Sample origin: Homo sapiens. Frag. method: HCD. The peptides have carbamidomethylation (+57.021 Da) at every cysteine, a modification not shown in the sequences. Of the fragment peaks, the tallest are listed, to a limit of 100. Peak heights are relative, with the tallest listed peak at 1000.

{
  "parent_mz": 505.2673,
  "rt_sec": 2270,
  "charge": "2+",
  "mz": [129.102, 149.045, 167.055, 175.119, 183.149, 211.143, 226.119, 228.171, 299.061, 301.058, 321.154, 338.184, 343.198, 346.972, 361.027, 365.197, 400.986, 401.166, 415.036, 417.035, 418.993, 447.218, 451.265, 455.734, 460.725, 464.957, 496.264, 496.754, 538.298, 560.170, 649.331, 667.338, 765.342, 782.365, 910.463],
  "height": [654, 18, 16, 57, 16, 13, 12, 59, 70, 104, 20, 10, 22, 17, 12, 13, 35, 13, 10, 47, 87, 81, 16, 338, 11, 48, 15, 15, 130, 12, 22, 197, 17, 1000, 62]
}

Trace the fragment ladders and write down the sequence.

The precursor at m/z 505.2673, charge 2+, has a neutral mass of 1008.520 Da.

From the C-terminus, the y series, with water plus one proton (19.018) as its origin:
y1 175.119: +156.101 = R
y2 338.184: +163.065 = Y
y3 451.265: +113.081 = L/I
y4 538.298: +87.033 = S
y5 667.338: +129.040 = E
y6 782.365: +115.027 = D
y7 910.463: +128.098 = K
Last y ion to MH+: 99.06 = V

b ladder, read from the N-terminal end, beginning with a proton (1.007):
b2 228.171: +227.164 = a gap that fits K + V (order open)
b3 343.198: +115.027 = D

The match is the peptide VKDESLYR. Its calculated mass is 1008.524 Da. The mass differences alone cannot distinguish L from I.

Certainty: 99%
Assignments: 175.119 (y1), 338.184 (y2), 451.265 (y3), 538.298 (y4), 667.338 (y5), 782.365 (y6), 910.463 (y7), 455.734 (y7(2+)), 228.171 (b2), 343.198 (b3), 321.154 (y2-NH3), 649.331 (y5-H2O), 765.342 (y6-NH3), 447.218 (y7-NH3(2+)), 211.143 (b2-NH3), 496.264 (prec-H2O(2+)), 496.754 (prec-NH3(2+))